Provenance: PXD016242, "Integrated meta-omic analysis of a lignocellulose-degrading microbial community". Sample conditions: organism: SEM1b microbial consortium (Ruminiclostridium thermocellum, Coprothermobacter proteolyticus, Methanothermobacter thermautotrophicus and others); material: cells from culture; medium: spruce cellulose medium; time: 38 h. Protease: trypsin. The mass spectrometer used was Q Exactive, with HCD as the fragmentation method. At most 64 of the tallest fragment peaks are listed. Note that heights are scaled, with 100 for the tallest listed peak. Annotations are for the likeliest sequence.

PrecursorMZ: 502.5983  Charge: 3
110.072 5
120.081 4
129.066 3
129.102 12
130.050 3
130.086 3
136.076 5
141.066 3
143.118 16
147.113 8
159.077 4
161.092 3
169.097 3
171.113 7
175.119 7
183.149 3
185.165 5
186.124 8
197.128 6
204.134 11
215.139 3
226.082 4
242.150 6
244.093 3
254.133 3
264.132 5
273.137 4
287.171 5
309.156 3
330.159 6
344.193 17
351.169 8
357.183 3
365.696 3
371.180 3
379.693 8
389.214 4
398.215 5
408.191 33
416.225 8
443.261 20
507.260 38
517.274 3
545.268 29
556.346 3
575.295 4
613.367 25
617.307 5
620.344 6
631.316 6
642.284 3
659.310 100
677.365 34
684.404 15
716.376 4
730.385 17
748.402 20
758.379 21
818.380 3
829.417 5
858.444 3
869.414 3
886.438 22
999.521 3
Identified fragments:
| m/z | ion |
|---|---|
| 147.113 | y1 |
| 204.134 | y2 |
| 351.169 | y3 |
| 408.191 | y4 |
| 507.260 | y5 |
| 254.133 | y5^2 |
| 620.344 | y6 |
| 677.365 | y7 |
| 748.402 | y8 |
| 416.225 | b4 |
| 545.268 | b5 |
| 273.137 | b5^2 |
| 659.310 | b6 |
| 330.159 | b6^2 |
| 758.379 | b7 |
| 379.693 | b7^2 |
| 829.417 | b8 |
| 886.438 | b9 |
| 999.521 | b10 |
| 129.102 | y1-H2O |
| 130.086 | y1-NH3 |
| 186.124 | y2-H2O |
| 287.171 | y3-CH4SO |
| 344.193 | y4-CH4SO |
| 443.261 | y5-CH4SO |
| 556.346 | y6-CH4SO |
| 613.367 | y7-CH4SO |
| 684.404 | y8-CH4SO |
| 398.215 | b4-H2O |
| 264.132 | b5-H2O^2 |
| 642.284 | b6-NH3 |
| 371.180 | b7-NH3^2 |
| 869.414 | b9-NH3 |
| 517.274 | a5 |
| 631.316 | a6 |
| 730.385 | a7 |
| 858.444 | a9 |
| 129.066 | int AG |
| 141.066 | int AS-H2O |
| 143.118 | int VA-CO |
| 159.077 | int AS |
| 171.113 | int VA |
| 226.082 | int EN-H2O |
| 242.150 | int AGI |
| 244.093 | int EN |
Putative peptide: RASTENVAGIVGM[Oxidation]GK
P(correct): 0.99
Molecular formula: C61H108N20O22S | Calculated monoisotopic mass: 1504.7668 Da | Cleavages seen: 11 of 14 | Precursor neutral mass: 1504.773 Da | Residues whose order the peaks leave open: R1-T4